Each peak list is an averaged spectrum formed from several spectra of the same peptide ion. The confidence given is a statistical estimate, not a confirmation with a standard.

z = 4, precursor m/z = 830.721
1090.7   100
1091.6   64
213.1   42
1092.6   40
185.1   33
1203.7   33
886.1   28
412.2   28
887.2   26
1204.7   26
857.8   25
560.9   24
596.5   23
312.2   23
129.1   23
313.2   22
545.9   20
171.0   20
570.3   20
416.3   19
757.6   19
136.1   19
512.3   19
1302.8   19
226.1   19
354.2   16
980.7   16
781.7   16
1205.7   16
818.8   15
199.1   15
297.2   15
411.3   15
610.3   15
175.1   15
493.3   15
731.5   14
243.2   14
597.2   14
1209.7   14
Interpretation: LVVVTAKPTAASAVGLAGPGAADVLPYVEADLKR
Probability: 0.90
Modifications: none
Molecular formula: C150H251N39O45
Calculated monoisotopic mass: 3318.8551 Da
Share of listed intensity explained: 47%
Explained peaks: {"y1": 175.1, "y3": 416.3, "y6": 731.5, "y9": 1090.7, "y9(2+)": 545.9, "y10": 1203.7, "y11": 1302.8, "y17(2+)": 886.1, "b2": 213.1, "b3": 312.2, "b4": 411.3, "b5": 512.3, "b10": 980.7, "b13": 1209.7, "a2": 185.1, "immonium Y": 136.1, "y10 M+1": 1204.7}

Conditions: The material is from Zea mays. Precursors were fragmented using HCD. Fragment masses are of low resolution, good to about 0.5 m/z.